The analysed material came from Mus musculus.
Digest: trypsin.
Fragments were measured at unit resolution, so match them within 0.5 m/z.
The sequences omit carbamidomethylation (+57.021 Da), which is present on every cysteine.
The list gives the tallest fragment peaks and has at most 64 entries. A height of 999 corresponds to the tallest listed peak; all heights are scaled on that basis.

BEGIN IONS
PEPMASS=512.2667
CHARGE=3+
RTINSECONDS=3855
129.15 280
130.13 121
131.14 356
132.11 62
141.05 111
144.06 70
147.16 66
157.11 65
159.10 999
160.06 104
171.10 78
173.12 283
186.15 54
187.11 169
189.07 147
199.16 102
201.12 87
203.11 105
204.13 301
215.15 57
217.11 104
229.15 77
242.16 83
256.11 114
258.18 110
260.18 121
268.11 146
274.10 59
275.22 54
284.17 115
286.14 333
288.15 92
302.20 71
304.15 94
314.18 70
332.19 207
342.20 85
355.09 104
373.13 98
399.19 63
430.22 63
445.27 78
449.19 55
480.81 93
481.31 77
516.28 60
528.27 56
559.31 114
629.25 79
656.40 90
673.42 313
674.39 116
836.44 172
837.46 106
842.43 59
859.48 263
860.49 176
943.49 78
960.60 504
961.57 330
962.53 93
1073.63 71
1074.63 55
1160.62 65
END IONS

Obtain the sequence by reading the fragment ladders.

The uncharged mass of the precursor at m/z 512.2667 (3+) is 1533.778 Da.

y ions read from the C-terminal end; the starting point is water plus a proton (19.018):
y1 147.16: +128.14 = K/Q
y2 204.13: +56.97 = G
y3 332.19: +128.06 = K/Q
y4 445.27: +113.08 = L/I
y5 559.31: +114.04 = N
y6 673.42: +114.11 = N
y7 859.48: +186.06 = W
y8 960.60: +101.12 = T
y9 1073.63: +113.03 = L/I
y10 1160.62: +86.99 = S
Beyond the last y ion, up to the whole peptide (MH+): 374.17 = a gap, left open

Together the steps give <gap 374.17>SLTWNNL(K/Q)G(K/Q), with each open stretch written as its mass. L is written for L/I.

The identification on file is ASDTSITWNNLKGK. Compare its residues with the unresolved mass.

374.17 = ASDT (calculated 374.144)
Its calculated mass is 1533.779 Da, and the precursor gives 1533.778.

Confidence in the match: high, 99%
Fragment ions: y8 960.60; a2 131.14; y8 isotope 961.57; y6 673.42; y2 204.13; y1-H2O 129.15; y7 859.48; y3 332.19; y7 isotope 860.49; y2-NH3 187.11; y6 isotope 674.39; b3-H2O 256.11; y5 559.31; b2-H2O 141.05; y8++ 480.81; y6-NH3 656.40; y8-NH3 943.49; y4 445.27; y9 1073.63; y3-H2O 314.18; y1 147.16; y10 1160.62; y7++ 430.22; y7-NH3 842.43; b3 274.10; y9-H2O++ 528.27; y9 isotope 1074.63; y2-H2O 186.15